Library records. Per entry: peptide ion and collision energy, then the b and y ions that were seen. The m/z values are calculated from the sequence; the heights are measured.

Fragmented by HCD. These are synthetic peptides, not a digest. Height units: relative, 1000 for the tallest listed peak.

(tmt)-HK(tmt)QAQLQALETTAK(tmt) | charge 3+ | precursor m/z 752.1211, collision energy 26
376.276; 180 y_1,
447.313; 250 y_2,
526.324; 240 b_5++,
548.361; 240 y_3,
582.866; 270 b_6++,
646.896; 610 b_7++,
649.408; 520 y_4,
682.414; 940 b_8++,
738.956; 1000 b_9++,
778.451; 530 y_5,
803.477; 920 b_10++,
854.001; 490 b_11++,
891.535; 480 y_6,
904.525; 230 b_12++,
940.044; 180 b_13++,
944.567; 180 y_13++,
962.572; 380 y_7,
1051.641; 80 b_5,
1090.631; 180 y_8

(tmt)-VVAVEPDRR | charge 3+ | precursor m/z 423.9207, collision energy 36
166.114; 540 y_2++,
175.119; 390 y_1,
223.627; 40 y_3++,
272.154; 410 y_4++,
329.239; 320 b_1,
331.220; 130 y_2,
386.209; 70 y_6++,
428.307; 490 b_2,
471.262; 110 y_8++,
499.344; 1000 b_3,
543.300; 110 y_4,
598.413; 360 b_4,
727.455; 160 b_5,
939.535; 50 b_7

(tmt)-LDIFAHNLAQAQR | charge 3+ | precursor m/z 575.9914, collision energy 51
175.119; 130 y_1,
303.178; 20 y_2,
343.254; 100 b_1,
374.215; 30 y_3,
458.281; 1000 b_2,
502.273; 20 y_4,
571.365; 300 b_3,
573.310; 50 y_5,
686.394; 30 y_6,
718.434; 190 b_4,
789.471; 80 b_5,
800.437; 30 y_7

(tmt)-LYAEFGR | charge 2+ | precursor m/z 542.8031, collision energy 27
175.119; 300 y_1,
232.140; 40 y_2,
343.254; 330 b_1,
379.209; 940 y_3,
506.318; 120 b_2,
508.251; 60 y_4,
577.355; 180 b_3,
579.289; 110 y_5,
706.397; 1000 b_4,
742.352; 340 y_6,
853.466; 160 b_5,
910.487; 200 b_6

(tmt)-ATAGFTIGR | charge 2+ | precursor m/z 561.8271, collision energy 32
175.119; 440 y_1,
232.140; 70 y_2,
301.207; 330 b_1,
345.224; 70 y_3,
402.255; 180 b_2,
446.272; 60 y_4,
473.292; 140 b_3,
530.314; 300 b_4,
593.341; 50 y_5,
650.362; 180 y_6,
677.382; 530 b_5,
721.399; 270 y_7,
778.430; 1000 b_6,
822.447; 610 y_8,
891.514; 310 b_7,
948.535; 330 b_8

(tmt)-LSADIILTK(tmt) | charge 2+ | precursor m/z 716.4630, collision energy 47
343.254; 280 b_1,
376.276; 230 y_1,
430.286; 190 b_2,
477.323; 210 y_2,
501.323; 70 b_3,
590.407; 140 y_3,
616.350; 1000 b_4,
703.492; 50 y_4,
729.434; 220 b_5,
816.576; 20 y_5,
842.518; 90 b_6,
955.603; 20 b_7

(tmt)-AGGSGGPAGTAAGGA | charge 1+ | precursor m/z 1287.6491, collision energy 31
275.135; 20 y_4,
301.207; 330 b_1,
346.172; 30 y_5,
358.229; 190 b_2,
415.250; 220 b_3,
447.220; 30 y_6,
502.282; 430 b_4,
504.241; 70 y_7,
559.304; 410 b_5,
616.325; 870 b_6,
672.331; 300 y_9,
713.378; 120 b_7,
729.353; 130 y_10,
784.415; 910 b_8,
786.374; 70 y_11,
841.437; 630 b_9,
873.406; 40 y_12,
930.428; 40 y_13,
942.484; 950 b_10,
987.449; 150 y_14,
1013.521; 1000 b_11,
1084.558; 950 b_12,
1141.580; 410 b_13,
1198.601; 260 b_14

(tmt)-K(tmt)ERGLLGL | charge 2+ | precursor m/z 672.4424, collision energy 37
189.123; 219 y_2,
302.207; 94 y_3,
465.300; 328 b_4++,
521.842; 656 b_5++,
578.384; 938 b_6++,
587.428; 344 b_1,
606.895; 1000 b_7++,
628.414; 938 y_6,
716.471; 547 b_2,
757.457; 360 y_7

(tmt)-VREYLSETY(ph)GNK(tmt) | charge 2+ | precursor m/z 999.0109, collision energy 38
329.239; 160 b_1,
376.276; 1000 y_1,
485.340; 280 b_2,
490.319; 190 y_2,
547.340; 320 y_3,
614.382; 290 b_3,
777.446; 140 b_4,
790.370; 110 y_4,
834.895; 140 y_11++,
890.530; 180 b_5,
977.562; 110 b_6,
1106.604; 250 b_7,
1107.492; 160 y_7,
1220.576; 120 y_8

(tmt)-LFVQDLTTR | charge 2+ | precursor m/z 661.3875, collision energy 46
175.119; 910 y_1,
276.167; 200 y_2,
303.166; 20 y_5++,
343.254; 1000 b_1,
377.214; 120 y_3,
589.391; 570 b_3,
605.325; 100 y_5,
717.450; 180 b_4,
733.384; 80 y_6,
832.477; 850 b_5,
945.561; 30 b_6,
979.521; 120 y_8